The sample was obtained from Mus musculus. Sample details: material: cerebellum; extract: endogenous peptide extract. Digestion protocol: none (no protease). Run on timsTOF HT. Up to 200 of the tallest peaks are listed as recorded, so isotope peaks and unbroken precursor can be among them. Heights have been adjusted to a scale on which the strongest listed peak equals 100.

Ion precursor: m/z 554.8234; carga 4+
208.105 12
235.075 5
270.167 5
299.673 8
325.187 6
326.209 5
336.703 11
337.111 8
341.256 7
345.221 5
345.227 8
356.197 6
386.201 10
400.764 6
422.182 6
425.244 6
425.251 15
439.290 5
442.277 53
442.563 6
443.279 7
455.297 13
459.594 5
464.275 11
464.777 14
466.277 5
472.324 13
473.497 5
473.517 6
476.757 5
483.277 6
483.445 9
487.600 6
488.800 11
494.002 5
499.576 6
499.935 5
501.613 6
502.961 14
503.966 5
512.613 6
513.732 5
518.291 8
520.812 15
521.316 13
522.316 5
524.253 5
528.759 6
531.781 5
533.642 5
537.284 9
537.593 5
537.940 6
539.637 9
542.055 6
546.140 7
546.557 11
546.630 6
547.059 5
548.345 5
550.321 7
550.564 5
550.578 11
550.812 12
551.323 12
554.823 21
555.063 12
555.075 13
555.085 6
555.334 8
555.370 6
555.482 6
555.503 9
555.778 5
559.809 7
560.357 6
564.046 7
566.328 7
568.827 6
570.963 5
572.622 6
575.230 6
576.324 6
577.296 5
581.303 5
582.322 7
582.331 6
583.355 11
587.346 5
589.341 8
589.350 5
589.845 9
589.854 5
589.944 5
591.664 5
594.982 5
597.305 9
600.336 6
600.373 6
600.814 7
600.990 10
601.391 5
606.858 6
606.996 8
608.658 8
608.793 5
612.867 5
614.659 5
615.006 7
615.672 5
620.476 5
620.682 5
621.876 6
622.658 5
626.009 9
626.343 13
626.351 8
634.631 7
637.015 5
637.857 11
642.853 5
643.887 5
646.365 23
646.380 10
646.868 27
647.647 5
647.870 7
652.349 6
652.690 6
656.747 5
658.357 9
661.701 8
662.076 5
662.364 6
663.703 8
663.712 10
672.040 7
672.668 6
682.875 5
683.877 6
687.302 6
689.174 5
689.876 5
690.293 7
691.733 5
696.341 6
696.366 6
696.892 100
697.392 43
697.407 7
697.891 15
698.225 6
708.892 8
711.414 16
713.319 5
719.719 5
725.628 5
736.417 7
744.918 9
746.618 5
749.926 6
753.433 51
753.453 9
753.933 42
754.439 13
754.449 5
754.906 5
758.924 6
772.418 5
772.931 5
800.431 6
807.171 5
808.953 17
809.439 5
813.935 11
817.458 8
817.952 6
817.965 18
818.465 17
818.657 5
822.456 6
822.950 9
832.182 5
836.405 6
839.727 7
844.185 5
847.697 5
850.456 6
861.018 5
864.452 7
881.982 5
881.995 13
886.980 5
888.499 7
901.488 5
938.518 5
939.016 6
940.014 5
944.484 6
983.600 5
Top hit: KVLNQQLTNHIRDTLPGLR
P(correct): 0.99
PTMs: none | Molecular formula: C96H166N32O28 | Monoisotopic mass: 2215.2549 Da | Mass error: +4.3 ppm | Bonds covered: 12 of 18 | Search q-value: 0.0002 | From protein: Dynamin-1 (Dnm1, P39053) | Position in protein: 279-297
Peaks accounted for:
341.26: b3
345.23: y3
425.25: y4-NH3
442.28: y4
443.28: y4 13C
455.30: b4
464.28: y8^2
520.81: y9^2
521.32: y9^2 13C
550.32: p-H2O^4
550.56: p-NH3^4
550.81: p-NH3^4 13C
554.82: p^4
555.08: p^4 13C
566.33: b5-NH3
583.36: b5
589.34: y10^2
589.85: y10^2 13C
626.01: y16^3
626.34: y16^3 13C
637.86: y11-NH3^2
646.37: y11^2
646.87: y11^2 13C
663.70: y17^3
696.89: y12^2
697.39: y12^2 13C
697.89: y12^2 13C2
711.41: b6
744.92: y13-NH3^2
753.43: y13^2
753.93: y13^2 13C
754.44: y13^2 13C2
772.42: b13-NH3^2
808.95: y14-NH3^2
817.46: y14^2
822.46: b14-H2O^2
822.95: b14-NH3^2
938.52: y16^2
939.02: y16^2 13C